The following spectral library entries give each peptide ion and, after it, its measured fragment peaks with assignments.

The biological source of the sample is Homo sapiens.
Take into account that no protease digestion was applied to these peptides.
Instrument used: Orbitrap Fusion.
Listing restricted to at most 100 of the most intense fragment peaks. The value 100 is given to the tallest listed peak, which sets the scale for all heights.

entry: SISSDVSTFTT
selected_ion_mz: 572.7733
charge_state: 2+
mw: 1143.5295
peaks:
  84.0445: 3
  84.0809: 5
  86.0964: 15  # immonium L/I
  101.0710: 8
  102.0550: 2  # y_1-H2O
  120.0444: 2
  120.0655: 8  # y_1
  120.0808: 7  # immonium F
  129.1022: 16
  131.1180: 2
  142.1227: 2
  146.0602: 5
  163.0869: 4
  173.1287: 23  # a_2
  174.0550: 21
  185.0922: 2
  187.1443: 82
  191.0816: 7
  197.1286: 3
  199.1081: 5
  201.1236: 10  # b_2
  202.0500: 6
  203.1028: 4  # y_2-H2O
  211.1080: 2
  215.1391: 29
  221.1135: 8  # y_2
  221.1289: 2
  227.1031: 18
  228.1346: 5
  232.1658: 3
  239.1504: 8
  240.1346: 10
  257.1612: 3
  260.1974: 13
  271.1081: 3
  272.0884: 2
  285.2280: 3
  288.1351: 2
  290.0987: 3
  299.1034: 2
  316.1297: 4
  318.1454: 2
  326.1713: 9
  332.1611: 3
  336.1558: 2
  343.1981: 3
  350.1718: 2  # y_3-H2O
  357.2137: 2
  370.2457: 5
  371.2290: 6
  388.2560: 6
  389.1672: 2
  405.2140: 2
  428.1459: 4
  433.2088: 27
  436.2194: 2
  437.2041: 2
  445.1725: 7
  454.2299: 11
  466.2483: 12
  472.2049: 3  # b_5-H2O
  487.3250: 7
  490.2156: 2  # b_5
  507.7671: 3
  516.2452: 2
  527.2143: 2
  538.2521: 2  # y_5-H2O
  544.2413: 5
  556.2614: 10  # y_5
  559.3175: 3
  564.3098: 5
  582.3253: 9
  589.2828: 7  # b_6
  616.3690: 3
  659.3049: 3
  672.3004: 4
  677.4006: 2
  695.4094: 2
  696.3936: 2
  713.4178: 100
  758.3716: 4
  800.3949: 2
  825.3638: 2
  886.4314: 8
  888.4091: 3
  906.4213: 4  # b_9-H2O
  908.3986: 6
  913.4785: 2
  914.4622: 16
  924.4316: 3  # b_9
  926.4102: 6  # y_9-H2O
  931.4878: 54
  944.4201: 5  # y_9
  1007.4689: 4  # b_10-H2O
  1025.4773: 9  # b_10
  1044.5693: 2
  1090.5060: 2
  1108.5171: 12
  1126.5281: 9
  1128.5938: 5
Estimated probability: 99%

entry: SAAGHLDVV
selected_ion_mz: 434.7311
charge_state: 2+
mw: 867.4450
peaks:
  83.0606: 1
  83.6623: 2
  84.0440: 5
  84.0804: 8
  86.0962: 24  # immonium L/I
  87.0549: 6
  88.0389: 2  # immonium D
  94.3724: 1
  98.9837: 27
  102.0548: 4
  110.0712: 29  # immonium H
  115.0863: 3
  118.0860: 38  # y_1
  120.0808: 2
  123.1167: 2
  129.1019: 10
  131.0811: 45  # a_2
  132.1016: 3
  140.1178: 4
  157.1333: 3
  159.0762: 29  # b_2
  167.0925: 4  # int GH-CO
  173.4802: 7
  178.0612: 2
  180.0764: 2
  185.1286: 2
  186.8715: 2
  187.1076: 4
  189.1489: 2
  195.0872: 7  # int GH
  196.3176: 2
  199.1809: 2
  202.1070: 6
  202.9719: 2
  208.9529: 2
  209.1406: 2
  210.9500: 6
  212.9466: 2
  217.1544: 5  # y_2
  222.1344: 2
  223.1554: 3  # int HL-CO
  230.1138: 3  # b_3
  238.1281: 2
  243.5739: 2
  250.2438: 2
  251.1504: 3  # int HL
  266.1247: 18  # int AGH
  274.2999: 2
  308.1717: 2  # int GHL
  322.1885: 3
  322.9162: 10
  324.9138: 4
  334.7284: 6
  348.1665: 3
  354.1818: 2
  366.1778: 6  # int HLD
  376.1909: 6  # b_8^2+
  379.2093: 5  # int AGHL
  388.1626: 3
  396.1999: 7  # a_5
  406.1848: 2  # b_5-H2O
  411.7274: 3
  423.1994: 9  # int GHLD
  424.1947: 5  # b_5
  425.7238: 2  # parent-H2O^2+
  450.2473: 3
  477.0348: 2
  494.2357: 26
  496.2610: 2
  509.2817: 2  # a_6
  519.2664: 3  # b_6-H2O
  537.2787: 6  # b_6
  560.2877: 3
  565.2681: 4
  565.3128: 6
  585.3732: 3
  593.3047: 12
  634.2955: 5  # b_7-H2O
  639.3475: 5  # y_6
  652.3049: 52  # b_7
  710.3834: 50  # y_7
  723.3806: 22  # a_8
  751.3734: 100  # b_8
  851.8389: 3
  864.9707: 3
  868.4532: 66  # parent
  868.5527: 56
Estimated probability: 99%